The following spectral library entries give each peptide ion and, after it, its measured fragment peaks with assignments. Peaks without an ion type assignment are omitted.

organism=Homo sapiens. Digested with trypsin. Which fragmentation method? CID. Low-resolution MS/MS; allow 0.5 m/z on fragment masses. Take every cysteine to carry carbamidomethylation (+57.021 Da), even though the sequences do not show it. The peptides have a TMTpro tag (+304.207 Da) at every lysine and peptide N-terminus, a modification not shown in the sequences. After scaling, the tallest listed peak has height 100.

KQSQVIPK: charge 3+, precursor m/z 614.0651
369.3,5 <b1 2+> | 451.2,15 <y1> | 476.8,4 <b3 2+> | 540.7,19 <b4 2+> |
548.3,100 <y2> | 549.3,19 <y2 M+1> | 590.3,47 <b5 2+> | 646.8,96 <b6 2+> |
661.4,13 <y3> | 760.5,7 <y4> | 1292.7,9 <b6> | 1293.9,4 <b6 M+1>
Estimated confidence: very strong, 99%

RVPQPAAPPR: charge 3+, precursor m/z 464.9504
231.2,14 <b1 2+> | 304.6,7 <y6 2+> | 352.2,21 <y3-NH3> | 369.1,21 <y3 or y7 2+> |
393.2,26 <b4 2+> | 440.2,12 <y4> | 459.3,18 <parent-H2O 3+> | 477.3,14 <b6 2+> |
511.3,9 <y5> | 512.8,100 <b7 2+> | 543.3,46 <b2-NH3> | 544.2,13 <b2-NH3 M+1> |
561.3,24 <b8 2+> | 608.4,78 <y6> | 609.3,18 <y6 M+1> | 609.7,18 <b9 2+> |
768.5,9 <b4-NH3> | 833.4,16 <y8>
Estimated confidence: very strong, 99%

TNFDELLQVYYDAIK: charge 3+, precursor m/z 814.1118
451.3,100 <y1> | 564.4,46 <y2> | 569.2,12 <b7 2+> | 633.4,5 <b8 2+> |
635.4,12 <y3> | 682.8,69 <b9 2+> | 750.4,16 <y4> | 751.3,5 <y4 M+1> |
754.4,5 <a4> | 764.9,22 <b10 2+> | 845.9,17 <b11 2+> | 903.4,14 <b12 2+> |
911.3,10 <b5> | 913.5,15 <y5> | 914.5,6 <y5 M+1> | 938.9,70 <b13 2+> |
995.9,52 <b14 2+> | 1024.4,9 <b6> | 1076.5,15 <y6> | 1077.6,5 <y6 M+1> |
1137.5,12 <b7> | 1138.6,5 <b7 M+1> | 1265.6,9 <b8> | 1364.7,22 <b9> |
1365.7,9 <b9 M+1>
Estimated confidence: very strong, 99%